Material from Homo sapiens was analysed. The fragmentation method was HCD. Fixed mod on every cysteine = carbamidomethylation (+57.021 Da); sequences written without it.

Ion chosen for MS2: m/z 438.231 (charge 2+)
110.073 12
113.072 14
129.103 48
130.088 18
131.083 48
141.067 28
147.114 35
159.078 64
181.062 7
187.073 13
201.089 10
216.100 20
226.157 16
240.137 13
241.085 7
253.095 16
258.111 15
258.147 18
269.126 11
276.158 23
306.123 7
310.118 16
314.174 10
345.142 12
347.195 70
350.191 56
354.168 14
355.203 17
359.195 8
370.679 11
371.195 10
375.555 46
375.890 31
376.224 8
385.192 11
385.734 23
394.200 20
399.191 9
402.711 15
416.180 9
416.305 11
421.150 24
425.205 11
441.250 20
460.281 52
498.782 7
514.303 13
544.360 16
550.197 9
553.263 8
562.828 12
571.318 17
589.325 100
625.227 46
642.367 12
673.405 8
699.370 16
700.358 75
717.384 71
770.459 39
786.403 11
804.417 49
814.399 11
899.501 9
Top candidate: ASQEIAEK
Certainty: 50%
Other contenders: ASQELAEK (50%)
Neutral mass: 874.447 Da
Explained peaks under the best match:
129.103  y1-H2O
130.088  y1-NH3
131.083  a2
141.067  b2-H2O
147.114  y1
159.078  b2
201.089  internal AE
216.100  internal SQ
258.111  internal QE
258.147  y2-H2O
269.126  b3-H2O
276.158  y2
314.174  internal EIA
345.142  internal SQE
347.195  y3
350.191  y6-H2O^2
359.195  y6^2
371.195  internal QEI
394.200  y7-NH3^2
402.711  y7^2
416.180  b4
460.281  y4
571.318  y5-H2O
589.325  y5
699.370  y6-H2O
700.358  y6-NH3
717.384  y6
786.403  y7-H2O
804.417  y7
Another precursor seems to contribute: GEEGHDPKEPEQLRK, charge 4, m/z 437.97; its peaks: b2 187.073, y4 544.360, b6 625.227, y5 673.405, y6 770.459, y7 899.501